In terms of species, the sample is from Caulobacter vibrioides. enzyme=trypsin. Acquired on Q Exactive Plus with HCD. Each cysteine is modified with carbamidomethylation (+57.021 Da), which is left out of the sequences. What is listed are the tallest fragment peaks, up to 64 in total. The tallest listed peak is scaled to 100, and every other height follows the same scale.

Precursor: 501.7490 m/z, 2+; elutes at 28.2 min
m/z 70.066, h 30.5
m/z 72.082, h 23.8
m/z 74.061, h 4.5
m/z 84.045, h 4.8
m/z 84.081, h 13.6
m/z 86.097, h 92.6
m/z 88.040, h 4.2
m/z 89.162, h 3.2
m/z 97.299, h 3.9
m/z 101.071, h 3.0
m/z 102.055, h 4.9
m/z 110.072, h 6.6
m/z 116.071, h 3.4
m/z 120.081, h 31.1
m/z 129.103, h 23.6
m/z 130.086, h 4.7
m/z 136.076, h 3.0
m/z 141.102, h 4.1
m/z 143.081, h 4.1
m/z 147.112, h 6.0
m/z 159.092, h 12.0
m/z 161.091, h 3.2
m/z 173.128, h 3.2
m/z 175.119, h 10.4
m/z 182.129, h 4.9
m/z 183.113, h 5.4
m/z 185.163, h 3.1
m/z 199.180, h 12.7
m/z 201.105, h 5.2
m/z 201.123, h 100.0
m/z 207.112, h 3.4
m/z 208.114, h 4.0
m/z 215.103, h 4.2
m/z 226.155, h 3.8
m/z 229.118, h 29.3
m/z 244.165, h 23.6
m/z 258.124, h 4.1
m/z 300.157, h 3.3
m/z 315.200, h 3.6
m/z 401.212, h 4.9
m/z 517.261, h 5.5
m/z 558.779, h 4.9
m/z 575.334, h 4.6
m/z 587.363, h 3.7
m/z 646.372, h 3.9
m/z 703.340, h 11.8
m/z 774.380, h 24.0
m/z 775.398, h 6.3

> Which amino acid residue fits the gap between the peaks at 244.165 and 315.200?
Gap 71.035: alanine (A), residue mass 71.037.

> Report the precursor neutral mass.
1001.483 Da, the result of (m/z minus 1.00728) times 2.

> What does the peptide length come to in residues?
Residue count: 9.

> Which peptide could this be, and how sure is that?
DIAWSDAPK (near certain)

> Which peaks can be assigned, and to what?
[(147.11, "y1"), (244.17, "y2"), (315.20, "y3"), (517.26, "y5"), (703.34, "y6"), (774.38, "y7"), (229.12, "b2"), (300.16, "b3"), (129.10, "y1-H2O"), (130.09, "y1-NH3"), (226.16, "y2-H2O"), (88.04, "a1"), (201.12, "a2"), (258.12, "internal-AW"), (70.07, "imm P"), (84.08, "imm K-NH3"), (86.10, "imm L/I"), (159.09, "imm W")]

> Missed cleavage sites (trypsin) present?
The peptide contains none.